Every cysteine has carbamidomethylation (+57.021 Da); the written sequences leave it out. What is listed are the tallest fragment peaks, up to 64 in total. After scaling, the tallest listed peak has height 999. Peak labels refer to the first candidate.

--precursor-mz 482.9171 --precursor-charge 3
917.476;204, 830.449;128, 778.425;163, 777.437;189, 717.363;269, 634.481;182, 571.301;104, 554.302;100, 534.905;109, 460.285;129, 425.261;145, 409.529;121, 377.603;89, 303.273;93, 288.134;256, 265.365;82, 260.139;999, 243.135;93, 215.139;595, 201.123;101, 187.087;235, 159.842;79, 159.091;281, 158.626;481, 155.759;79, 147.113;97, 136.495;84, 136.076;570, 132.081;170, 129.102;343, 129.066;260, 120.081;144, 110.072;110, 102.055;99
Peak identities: 102.055 Imm-E, 110.072 Imm-H, 136.076 Imm-Y, 159.091 Imm-W, 201.123 int LS, 215.139 int EL-CO, 243.135 int EL, 260.139 a2, 288.134 b2, 425.261 y3, 554.302 y4, 571.301 y9-H2O(2+), 717.363 y5, 830.449 y6, 917.476 y7
Sequence: TWELSLYELHR
P(correct): 0.99
Molecular formula: C67H99N17O19
Mass error: -0.6 ppm
Explained intensity: 56%
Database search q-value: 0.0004
Source protein: E3 ubiquitin-protein ligase RING1 (RING1, Q06587)
Position in protein: 13-23
Organism: Homo sapiens
Precursor neutral mass: 1445.729 Da

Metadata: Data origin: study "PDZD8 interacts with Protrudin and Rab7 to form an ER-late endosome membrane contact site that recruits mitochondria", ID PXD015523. Sampled organism(s): Homo sapiens. DSP-crosslinked HCT116 lysates; antibody pull-down on protein G magnetic beads, on-column trypsin digestion, C18 StageTips; 50 cm PepMap column, 140 min gradient, Q Exactive Plus, data-dependent top-10 HCD; MaxQuant/Andromeda peak lists. Conditions of this sample: strain: HCT116; material: cells; treatment: DSP crosslinking; extract: immunoprecipitation, on-bead tryptic digest. The digesting enzyme was trypsin. Acquisition instrument: Q Exactive Plus. Processing: isotope clusters collapsed and converted to charge 1; other peaks left as measured.